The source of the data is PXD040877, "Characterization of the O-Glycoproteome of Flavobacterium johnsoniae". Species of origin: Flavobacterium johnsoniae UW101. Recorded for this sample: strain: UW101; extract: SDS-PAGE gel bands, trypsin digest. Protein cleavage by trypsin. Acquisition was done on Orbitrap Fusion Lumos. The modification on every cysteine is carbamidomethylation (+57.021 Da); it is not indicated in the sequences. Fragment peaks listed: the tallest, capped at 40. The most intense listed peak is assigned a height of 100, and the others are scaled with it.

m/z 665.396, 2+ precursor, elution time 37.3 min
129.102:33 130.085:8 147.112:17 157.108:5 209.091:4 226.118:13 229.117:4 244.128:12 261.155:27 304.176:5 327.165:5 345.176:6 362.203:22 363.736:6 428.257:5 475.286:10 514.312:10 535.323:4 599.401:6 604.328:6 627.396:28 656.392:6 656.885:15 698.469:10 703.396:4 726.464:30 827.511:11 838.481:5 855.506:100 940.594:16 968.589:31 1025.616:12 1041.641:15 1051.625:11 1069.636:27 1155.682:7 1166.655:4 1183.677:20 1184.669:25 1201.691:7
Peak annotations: y1 (147.112), y2 (261.155), y3 (362.203), y4 (475.286), y5 (604.328), y6 (703.396), b2 (304.176), b4 (514.312), b5 (627.396), b6 (726.464), b6 2+ (363.736), b7 (855.506), b7 2+ (428.257), b8 (968.589), b9 (1069.636), b9 2+ (535.323), b10 (1183.677), y1-H2O (129.102), y1-NH3 (130.085), y2-NH3 (244.128), y3-NH3 (345.176), y10-H2O (1155.682), b7-NH3 (838.481), b9-H2O (1051.625), b10-NH3 (1166.655), a5 (599.401), a6 (698.469), a7 (827.511), a8 (940.594), a9 (1041.641), precursor-H2O 2+ (656.392), precursor-NH3 2+ (656.885), internal VE (229.117)
Best candidate: RFPIIVEITNK (secure)
Modifications: none
Formula: C62H104N16O16
Bonds covered: 8 of 10
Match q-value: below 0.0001
Protein's organism: Flavobacterium johnsoniae
Measured neutral mass: 1328.777 Da
Order taken from the database: R1-F2, P3-I4